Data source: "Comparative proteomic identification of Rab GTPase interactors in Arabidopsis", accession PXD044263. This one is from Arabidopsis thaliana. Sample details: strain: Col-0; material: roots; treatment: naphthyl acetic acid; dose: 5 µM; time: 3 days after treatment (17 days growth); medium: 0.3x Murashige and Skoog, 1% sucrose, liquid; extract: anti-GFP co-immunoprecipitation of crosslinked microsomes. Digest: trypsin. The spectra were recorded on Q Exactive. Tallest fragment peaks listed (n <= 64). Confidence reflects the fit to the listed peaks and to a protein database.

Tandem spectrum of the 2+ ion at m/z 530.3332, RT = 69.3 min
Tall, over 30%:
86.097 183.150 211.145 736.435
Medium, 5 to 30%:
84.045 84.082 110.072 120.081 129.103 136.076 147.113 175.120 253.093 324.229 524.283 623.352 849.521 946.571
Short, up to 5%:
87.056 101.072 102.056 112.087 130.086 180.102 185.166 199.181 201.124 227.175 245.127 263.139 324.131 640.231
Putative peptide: LPLLVYVSR
ID confidence: 99%
PTMs: none | Monoisotopic mass: 1058.6488 Da | Mass error: +2.9 ppm | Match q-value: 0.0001 | Neutral mass: 1058.652 Da | Order not fixed by the main ion series: Y6-S8
Explained peaks:
86.097  imm L/I
183.150  a2
211.145  b2
736.435  y6
623.352  y5
849.521  y7
524.283  y4
175.120  y1
324.229  b3
136.076  imm Y
946.571  y8
245.127  y2-NH3
199.181  int LL-CO
227.175  int LL
263.139  int VY
112.087  imm R-NH3